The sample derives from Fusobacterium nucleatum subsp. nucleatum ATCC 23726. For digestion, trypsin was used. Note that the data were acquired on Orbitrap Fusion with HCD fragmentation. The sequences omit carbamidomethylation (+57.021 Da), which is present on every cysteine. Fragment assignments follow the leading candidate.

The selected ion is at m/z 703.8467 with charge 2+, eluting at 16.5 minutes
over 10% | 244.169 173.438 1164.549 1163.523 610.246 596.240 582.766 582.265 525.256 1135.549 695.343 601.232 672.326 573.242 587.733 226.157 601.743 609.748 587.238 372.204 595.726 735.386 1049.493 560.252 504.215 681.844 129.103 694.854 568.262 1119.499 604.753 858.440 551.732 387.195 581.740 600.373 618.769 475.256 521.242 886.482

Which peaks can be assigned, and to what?
  244.17 y2
  521.24 y4
  735.39 y6
  372.20 b3
  672.33 b5
  387.20 b6²⁺
  1049.49 b8
  525.26 b8²⁺
  1163.52 b9
  582.27 b9²⁺
  129.10 y1-H2O
  226.16 y2-H2O
  504.22 y4-NH3
  1135.55 a9
  694.85 p-H2O²⁺
  695.34 p-NH3²⁺
  582.77 b9²⁺ M+1

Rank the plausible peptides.
1) TRNYHTLM(+31.99)NPK, probability 90%

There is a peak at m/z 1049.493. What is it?
The signal at m/z 1049.493 is annotated b8: the first 8 residues (TRNYHTLM), charge 1+.

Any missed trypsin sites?
Uncut after R2; total 1.

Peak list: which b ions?
b3, b5, b6, b8 and b9.

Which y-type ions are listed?
y2, y4 and y6.